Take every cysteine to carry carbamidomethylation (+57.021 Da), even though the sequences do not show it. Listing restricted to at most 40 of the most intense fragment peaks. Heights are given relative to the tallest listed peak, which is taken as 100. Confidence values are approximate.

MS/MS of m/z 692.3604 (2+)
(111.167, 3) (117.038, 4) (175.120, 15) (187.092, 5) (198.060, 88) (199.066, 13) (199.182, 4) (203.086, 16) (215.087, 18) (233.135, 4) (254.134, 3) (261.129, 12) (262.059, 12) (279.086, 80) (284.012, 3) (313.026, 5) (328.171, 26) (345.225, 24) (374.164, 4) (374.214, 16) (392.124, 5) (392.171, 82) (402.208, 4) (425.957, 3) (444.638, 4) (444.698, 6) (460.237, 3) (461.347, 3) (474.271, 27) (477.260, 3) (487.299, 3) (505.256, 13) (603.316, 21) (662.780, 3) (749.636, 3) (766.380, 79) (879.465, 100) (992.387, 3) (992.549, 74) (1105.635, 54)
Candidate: MM(+15.99)LLLYEEGLR (0.75) or M(+15.99)MLLLYEEGLR (0.20)
Protein match: Tyrosyl-DNA phosphodiesterase 1 (TDP1, Q9NUW8)
Position in protein: 266-276
Measured neutral mass: 1382.706 Da
Fragment matches (top candidate):
(111.167, 3)(?) (117.038, 4)(?) (175.120, 15)(y(1)) (187.092, 5)(?) (198.060, 88)(?) (199.066, 13)(?) (199.182, 4)(?) (203.086, 16)(?) (215.087, 18)(b(2)-CH4SO) (233.135, 4)(int M(+15.99)L-CO) (254.134, 3)(?) (261.129, 12)(int M(+15.99)L) (262.059, 12)(?) (279.086, 80)(b(2)) (284.012, 3)(?) (313.026, 5)(?) (328.171, 26)(b(3)-CH4SO) (345.225, 24)(y(3)) (374.164, 4)(?) (374.214, 16)(int M(+15.99)LL) (392.124, 5)(?) (392.171, 82)(b(3)) (402.208, 4)(?) (425.957, 3)(?) (444.638, 4)(?) (444.698, 6)(?) (460.237, 3)(?) (461.347, 3)(?) (474.271, 27)(y(4)) (477.260, 3)(a(4)) (487.299, 3)(int M(+15.99)LLL) (505.256, 13)(b(4)) (603.316, 21)(y(5)) (662.780, 3)(?) (749.636, 3)(?) (766.380, 79)(y(6)) (879.465, 100)(y(7)) (992.387, 3)(?) (992.549, 74)(y(8)) (1105.635, 54)(y(9))

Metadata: Organism(s): Homo sapiens. Digestion was done with trypsin. Fragmentation = HCD.